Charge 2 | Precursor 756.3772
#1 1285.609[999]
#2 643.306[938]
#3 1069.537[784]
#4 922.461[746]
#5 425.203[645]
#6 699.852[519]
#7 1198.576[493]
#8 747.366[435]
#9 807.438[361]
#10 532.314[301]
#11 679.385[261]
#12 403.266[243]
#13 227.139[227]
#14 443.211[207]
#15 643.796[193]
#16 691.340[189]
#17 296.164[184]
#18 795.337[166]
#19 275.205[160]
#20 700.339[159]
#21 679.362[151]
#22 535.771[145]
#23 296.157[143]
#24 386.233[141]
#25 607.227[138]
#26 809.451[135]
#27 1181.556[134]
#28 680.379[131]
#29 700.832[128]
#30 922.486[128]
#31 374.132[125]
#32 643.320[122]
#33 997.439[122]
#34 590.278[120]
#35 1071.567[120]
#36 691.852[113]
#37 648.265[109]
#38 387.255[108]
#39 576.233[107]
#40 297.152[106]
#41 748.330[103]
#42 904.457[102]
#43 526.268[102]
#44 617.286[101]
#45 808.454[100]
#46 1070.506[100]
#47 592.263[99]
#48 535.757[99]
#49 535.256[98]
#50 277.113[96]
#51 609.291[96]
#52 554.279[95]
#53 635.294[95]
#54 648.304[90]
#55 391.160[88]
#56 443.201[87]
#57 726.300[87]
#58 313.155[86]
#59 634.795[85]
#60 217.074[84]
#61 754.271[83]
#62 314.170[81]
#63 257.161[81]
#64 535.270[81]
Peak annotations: b2 227.139, int QK 257.161, y2 275.205, b3-H2O 296.157, b3 314.170, y3-NH3 386.233, int FDQ 391.160, y3 403.266, b4-H2O 425.203, b4 443.211, y8-H2O++ 526.268, y4 532.314, y8++ 535.270, b5 590.278, y10-NH3++ 634.795, y10-NH3++ isotope 635.294, y10++ 643.306, y5 679.385, y11-NH3++ 691.340, y11++ 699.852, precursor-H2O++ 747.366, y6 807.438, y7-H2O 904.457, y7 922.461, y8 1069.537, y9-NH3 1181.556, y9 1198.576, y10 1285.609
Match: [+42.0106]-ALSEFDQFEQKK - near certain
Chemical formula: C68H102N16O23
Precursor error: +6.3 ppm
Explained intensity: 68%
Cleavages seen: 10 of 11
Protein: PhoU domain-containing protein (NEF87_002339, A0ABY6HU34)
Organism: Candidatus Lokiarchaeum
Precursor neutral mass: 1510.740 Da
Order taken from the database: none

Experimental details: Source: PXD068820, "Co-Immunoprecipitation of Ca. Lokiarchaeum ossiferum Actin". Sample: Candidatus Lokiarchaeum ossiferum. Protein digestion was performed with trypsin. Acquisition instrument: timsTOF HT.